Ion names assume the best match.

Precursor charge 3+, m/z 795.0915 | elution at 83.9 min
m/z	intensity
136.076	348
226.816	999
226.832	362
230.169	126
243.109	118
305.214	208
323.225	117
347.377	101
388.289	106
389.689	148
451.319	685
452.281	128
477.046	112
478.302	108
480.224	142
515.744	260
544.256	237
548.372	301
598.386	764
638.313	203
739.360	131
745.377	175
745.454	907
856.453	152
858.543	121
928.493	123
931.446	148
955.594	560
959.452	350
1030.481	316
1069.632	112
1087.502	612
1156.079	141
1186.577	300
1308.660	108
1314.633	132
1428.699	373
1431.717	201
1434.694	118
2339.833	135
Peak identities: y1 at 451.319 | y2 at 598.386 | y3 at 745.454 | y4 at 858.543 | y5 at 955.594 | y5²⁺ at 478.302 | y6 at 1069.632 | b3 at 638.313 | b4 at 739.360 | b6 at 959.452 | b7 at 1030.481 | b8 at 1087.502 | b9 at 1186.577 | b10 at 1314.633 | a6 at 931.446 | internal-QN at 243.109 | immonium Y at 136.076 | intact tag at 305.214
Candidates, best first:
  [TMTpro]-SMN[Deamidated]TGYAGVQNPLFFK[TMTpro] | 0.95
Modified residues: a TMTpro tag on the N-terminus, deamidation on N3 and a TMTpro tag on K16; Molecular formula: C97[13C]14H169N21[15N]4O30S; Precursor error: -0.5 ppm; Explained intensity: 57%; Bond coverage: 12 of 15

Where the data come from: For digestion, trypsin was used. The measurements were made on Orbitrap Fusion Lumos.